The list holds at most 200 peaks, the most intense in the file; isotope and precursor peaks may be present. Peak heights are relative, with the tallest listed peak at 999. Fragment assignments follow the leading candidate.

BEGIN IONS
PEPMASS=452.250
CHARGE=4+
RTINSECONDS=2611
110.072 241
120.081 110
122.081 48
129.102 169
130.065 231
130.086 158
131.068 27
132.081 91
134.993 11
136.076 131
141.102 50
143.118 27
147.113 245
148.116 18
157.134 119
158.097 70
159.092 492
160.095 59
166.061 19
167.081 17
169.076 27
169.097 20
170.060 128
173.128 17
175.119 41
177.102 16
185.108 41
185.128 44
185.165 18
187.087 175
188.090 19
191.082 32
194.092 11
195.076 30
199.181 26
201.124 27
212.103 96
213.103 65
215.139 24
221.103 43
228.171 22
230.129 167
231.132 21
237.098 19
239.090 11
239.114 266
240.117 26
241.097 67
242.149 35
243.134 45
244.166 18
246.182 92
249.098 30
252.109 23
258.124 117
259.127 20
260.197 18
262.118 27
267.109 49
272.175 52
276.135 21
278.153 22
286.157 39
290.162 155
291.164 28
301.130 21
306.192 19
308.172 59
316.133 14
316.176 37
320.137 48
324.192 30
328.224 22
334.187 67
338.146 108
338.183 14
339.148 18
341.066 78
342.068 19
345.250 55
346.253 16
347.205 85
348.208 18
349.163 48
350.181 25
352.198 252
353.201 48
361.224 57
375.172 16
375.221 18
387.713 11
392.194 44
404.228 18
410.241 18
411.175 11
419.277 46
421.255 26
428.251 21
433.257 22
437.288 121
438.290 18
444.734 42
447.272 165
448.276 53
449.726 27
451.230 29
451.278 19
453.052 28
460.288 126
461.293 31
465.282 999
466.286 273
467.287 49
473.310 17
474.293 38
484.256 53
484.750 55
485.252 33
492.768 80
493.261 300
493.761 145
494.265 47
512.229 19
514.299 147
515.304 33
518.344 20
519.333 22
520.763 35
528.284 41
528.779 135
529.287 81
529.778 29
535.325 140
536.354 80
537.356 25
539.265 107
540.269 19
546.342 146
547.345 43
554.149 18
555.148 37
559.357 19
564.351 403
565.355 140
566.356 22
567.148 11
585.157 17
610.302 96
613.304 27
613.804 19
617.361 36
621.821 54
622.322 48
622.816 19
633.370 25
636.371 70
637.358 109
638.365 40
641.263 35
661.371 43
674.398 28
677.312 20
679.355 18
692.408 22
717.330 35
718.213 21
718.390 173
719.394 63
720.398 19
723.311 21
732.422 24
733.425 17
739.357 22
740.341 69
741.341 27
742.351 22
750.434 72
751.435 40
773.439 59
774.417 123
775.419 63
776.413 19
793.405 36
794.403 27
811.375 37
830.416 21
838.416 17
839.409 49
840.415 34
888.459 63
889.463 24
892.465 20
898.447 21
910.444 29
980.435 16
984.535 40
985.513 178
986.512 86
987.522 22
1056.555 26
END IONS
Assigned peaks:
ion	m/z
y1	147.11
y2	246.18
y3	345.25
y3^2	173.13
y4	474.29
y5	637.36
y6	774.42
y6^2	387.71
y7	888.46
y7^2	444.73
y8	985.51
y8^2	493.26
y9	1056.56
y9^2	528.78
y10^2	621.82
b2	239.11
b3	352.20
b4	465.28
b5	564.35
b6	750.43
y1-H2O	129.10
y1-NH3	130.09
y2-H2O	228.17
y3-NH3	328.22
y8-NH3^2	484.75
y10-NH3^2	613.30
b2-H2O	221.10
b3-H2O	334.19
b4-H2O	447.27
b5-H2O	546.34
b6-H2O	732.42
a4	437.29
a5	536.35
int(AP-CO)	141.10
int(AP)	169.10
int(PN)	212.10
int(TL)	215.14
int(WA-CO)	230.13
int(NH)	252.11
int(WA)	258.12
int(VW)	286.16
int(HY)	301.13
int(PNH)	349.16
int(PNHY)	512.23
int(PNHYQ[Deamidated]V)	740.34
imm H	110.07
imm Y	136.08
imm W	159.09
y1 iso1	148.12
imm W iso1	160.10
int(WA-CO) iso1	231.13
b2 iso1	240.12
int(WA) iso1	259.13
y3 iso1	346.25
b3 iso1	353.20
a4 iso1	438.29
b4-H2O iso1	448.28
b4 iso1	466.29
b4 iso2	467.29
y8-NH3^2 iso1	485.25
y8^2 iso1	493.76
y8^2 iso2	494.27
a5 iso1	537.36
b5-H2O iso1	547.35
b5 iso1	565.36
b5 iso2	566.36
y10-NH3^2 iso1	613.80
y10^2 iso1	622.32
y5 iso1	638.37
b6-H2O iso1	733.43
int(PNHYQ[Deamidated]V) iso1	741.34
int(PNHYQ[Deamidated]V) iso2	742.35
b6 iso1	751.44
y6 iso1	775.42
y7 iso1	889.46
y8 iso1	986.51
y8 iso2	987.52
Assignment: HTLLVWAPNHYQ[Deamidated]VVK (0.95)
Mods: deamidation on Q12 | Molecular formula: C86H128N22O21 | Calculated mass: 1804.9624 Da | Intensity explained: 59% | Backbone bonds with an ion: 13 of 14 | Organism: Homo sapiens | Order taken from the database: H1-T2

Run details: Sampled organism(s): Homo sapiens. Peptides were produced with trypsin as the protease. The experiment used HCD for fragmentation.